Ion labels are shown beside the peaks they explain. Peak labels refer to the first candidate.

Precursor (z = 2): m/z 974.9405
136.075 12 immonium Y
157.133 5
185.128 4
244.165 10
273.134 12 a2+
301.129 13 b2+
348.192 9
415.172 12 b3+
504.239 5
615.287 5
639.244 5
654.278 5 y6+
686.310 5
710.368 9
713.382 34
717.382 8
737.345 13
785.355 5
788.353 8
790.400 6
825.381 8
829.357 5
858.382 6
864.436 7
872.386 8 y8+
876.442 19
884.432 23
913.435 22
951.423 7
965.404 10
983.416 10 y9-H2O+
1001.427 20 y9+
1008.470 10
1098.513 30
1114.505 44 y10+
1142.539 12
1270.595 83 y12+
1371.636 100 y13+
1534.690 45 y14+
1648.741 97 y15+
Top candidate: NWNYTGVIEAFQNGEGK, carrying a sodium ion in place of a proton (+21.982 Da) at an undetermined site
ID confidence: probable, 90%
Protein match: pyruvate decarboxylase (PPAR00522_LOCUS19080, A0A7S0VED7)
Precursor neutral mass: 1947.866 Da

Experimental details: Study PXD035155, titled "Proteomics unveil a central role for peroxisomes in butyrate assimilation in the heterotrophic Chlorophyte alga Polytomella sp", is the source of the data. Source species: Polytomella sp. SAG 198.80. Recorded for this sample: strain: SAG 198.80; material: cells; medium: HBP medium with butyrate (1 gC/L); time: exponential growth phase. The proteins were cleaved with trypsin. The experiment used Q Exactive HF as its mass spectrometer.